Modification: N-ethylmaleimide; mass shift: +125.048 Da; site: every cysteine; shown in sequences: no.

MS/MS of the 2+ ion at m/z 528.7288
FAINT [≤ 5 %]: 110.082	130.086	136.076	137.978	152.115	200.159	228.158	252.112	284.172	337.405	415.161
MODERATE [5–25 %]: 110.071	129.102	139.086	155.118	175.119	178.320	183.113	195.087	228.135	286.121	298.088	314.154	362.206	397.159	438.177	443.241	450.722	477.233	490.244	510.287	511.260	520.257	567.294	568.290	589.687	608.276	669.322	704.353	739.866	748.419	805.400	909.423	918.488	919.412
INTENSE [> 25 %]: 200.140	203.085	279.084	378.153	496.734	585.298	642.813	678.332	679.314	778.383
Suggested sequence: M[Oxidation]MVAMDSGAK
Est. probability: 0.90
Lower-ranked matches: MM[Oxidation]VAMDSGAK (0.10)
Precursor mass error: -1.8 ppm; Bond coverage: 6 of 9
Explained peaks for the first candidate:
  679.314 y7
  200.140 y2-H2O
  778.383 y8
  496.734 prec-CH4SO++
  279.084 b2
  378.153 b3
  608.276 y6
  362.206 y4
  477.233 y5
  314.154 b3-CH4SO
  909.423 y9
  129.102 y1-H2O
  130.086 y1-NH3

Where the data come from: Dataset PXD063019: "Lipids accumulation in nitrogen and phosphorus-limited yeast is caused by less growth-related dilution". Organisms in this study: Yarrowia lipolytica and Rhodotorula toruloides. The sample: strain: IFO0880; material: cells; method: label-free data-dependent acquisition, Orbitrap Fusion Lumos. Enzyme used for proteolysis: trypsin. Ions fragmented via HCD.